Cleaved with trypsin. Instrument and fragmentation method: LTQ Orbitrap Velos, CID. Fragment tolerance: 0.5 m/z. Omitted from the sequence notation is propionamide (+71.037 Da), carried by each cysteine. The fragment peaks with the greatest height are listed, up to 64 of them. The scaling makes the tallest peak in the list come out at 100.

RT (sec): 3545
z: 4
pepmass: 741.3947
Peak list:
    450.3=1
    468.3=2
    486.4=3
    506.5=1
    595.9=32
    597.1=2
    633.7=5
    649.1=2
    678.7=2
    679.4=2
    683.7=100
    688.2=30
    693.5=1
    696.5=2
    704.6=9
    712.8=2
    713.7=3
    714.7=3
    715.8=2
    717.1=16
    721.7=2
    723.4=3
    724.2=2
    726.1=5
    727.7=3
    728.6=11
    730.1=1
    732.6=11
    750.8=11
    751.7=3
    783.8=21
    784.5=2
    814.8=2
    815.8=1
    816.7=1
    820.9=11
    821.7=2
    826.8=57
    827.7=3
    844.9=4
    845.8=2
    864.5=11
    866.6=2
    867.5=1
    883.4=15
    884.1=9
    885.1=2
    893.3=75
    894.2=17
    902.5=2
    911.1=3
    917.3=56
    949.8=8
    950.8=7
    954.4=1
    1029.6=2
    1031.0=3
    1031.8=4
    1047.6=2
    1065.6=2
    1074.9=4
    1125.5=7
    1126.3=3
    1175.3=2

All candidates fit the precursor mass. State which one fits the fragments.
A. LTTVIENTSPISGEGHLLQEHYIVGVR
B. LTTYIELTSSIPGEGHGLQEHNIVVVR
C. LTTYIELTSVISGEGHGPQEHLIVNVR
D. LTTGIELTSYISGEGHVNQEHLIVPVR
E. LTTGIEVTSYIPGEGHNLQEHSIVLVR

Best fit: E

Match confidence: 99%
Identified fragments: 893.3 [y16 2+], 595.9 [y16 3+], 949.8 [y17 2+], 1031.0 [y18 2+], 688.2 [y18 3+], 717.1 [y19 3+], 783.8 [y21 3+], 864.5 [y23 3+], 883.4 [y24 3+], 917.3 [y25 3+], 1065.6 [b10], 884.1 [y16-H2O 2+], 1047.6 [b10-H2O], 750.8 [b15-H2O 2+ or y20 3+], 826.8 [y22 3+ or b23 3+]